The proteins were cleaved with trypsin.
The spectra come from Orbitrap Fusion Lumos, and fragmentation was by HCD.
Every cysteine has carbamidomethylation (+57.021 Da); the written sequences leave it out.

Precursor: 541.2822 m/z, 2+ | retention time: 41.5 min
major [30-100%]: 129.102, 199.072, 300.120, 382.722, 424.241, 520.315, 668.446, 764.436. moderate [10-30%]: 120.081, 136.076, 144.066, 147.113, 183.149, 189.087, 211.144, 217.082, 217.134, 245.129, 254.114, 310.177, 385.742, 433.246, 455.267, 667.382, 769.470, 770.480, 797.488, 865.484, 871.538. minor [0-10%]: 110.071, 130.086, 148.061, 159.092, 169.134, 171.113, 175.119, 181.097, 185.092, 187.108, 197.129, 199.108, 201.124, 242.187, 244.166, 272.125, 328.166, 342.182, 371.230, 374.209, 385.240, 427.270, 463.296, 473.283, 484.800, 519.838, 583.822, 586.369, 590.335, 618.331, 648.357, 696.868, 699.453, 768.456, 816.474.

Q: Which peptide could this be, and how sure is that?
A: DTTPFPLYK
Posterior probability: 99%

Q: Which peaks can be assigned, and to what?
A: 147.11 -> y1, 310.18 -> y2, 520.32 -> y4, 667.38 -> y5, 764.44 -> y6, 382.72 -> y6(2+), 865.48 -> y7, 433.25 -> y7(2+), 217.08 -> b2, 129.10 -> y1-H2O, 130.09 -> y1-NH3, 374.21 -> y6-NH3(2+), 424.24 -> y7-H2O(2+), 199.07 -> b2-H2O, 300.12 -> b3-H2O, 189.09 -> a2, 171.11 -> internal TP-CO, 181.10 -> internal TP-H2O, 183.15 -> internal PL-CO, 199.11 -> internal TP, 211.14 -> internal PL, 217.13 -> internal PF-CO, 245.13 -> internal PF, 342.18 -> internal PFP, 455.27 -> internal PFPL, 618.33 -> internal PFPLY, 120.08 -> imm(F), 136.08 -> imm(Y)

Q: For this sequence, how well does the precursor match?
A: The calculated m/z is 541.2819, so the error is +0.6 ppm.

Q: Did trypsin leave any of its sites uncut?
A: Count: 0.

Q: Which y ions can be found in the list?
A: y1, y2, y4, y5, y6 and y7.

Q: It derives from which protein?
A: Jacalin-related lectin 22 (JAL22, O80950), residues 154 to 162; it is shared, with other genes numbering 4.